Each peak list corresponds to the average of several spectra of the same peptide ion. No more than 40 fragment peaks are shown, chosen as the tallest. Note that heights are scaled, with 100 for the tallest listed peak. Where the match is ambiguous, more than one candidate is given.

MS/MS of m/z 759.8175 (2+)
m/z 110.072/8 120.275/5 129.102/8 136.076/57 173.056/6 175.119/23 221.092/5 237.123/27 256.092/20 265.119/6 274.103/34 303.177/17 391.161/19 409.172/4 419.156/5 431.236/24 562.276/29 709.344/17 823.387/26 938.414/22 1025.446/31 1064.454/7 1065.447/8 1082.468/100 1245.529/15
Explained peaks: 175.12 -> y(1); 303.18 -> y(2); 431.24 -> y(3); 562.28 -> y(4); 709.34 -> y(5); 823.39 -> y(6); 938.41 -> y(7); 1025.45 -> y(8); 1082.47 -> y(9); 1245.53 -> y(10); 173.06 -> b(2); 274.10 -> b(3); 1064.45 -> y(9)-H2O; 1065.45 -> y(9)-NH3; 256.09 -> b(3)-H2O; 419.16 -> b(4)-H2O; 221.09 -> int YG; 237.12 -> int TY-CO; 265.12 -> int TY; 409.17 -> int TYGS; 136.08 -> Imm-Y
Possible sequences:
  GDTYGSDNFMQQR, probability 0.99
PTMs: none
Elemental formula: C62H91N19O24S
Theoretical neutral mass: 1517.6205 Da
Share of listed intensity explained: 92%
Cleavages seen: 11 of 12
Source protein: Outer membrane porin C (ompC, P06996)

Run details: The sample was taken from Escherichia coli. Method used for fragmentation: HCD.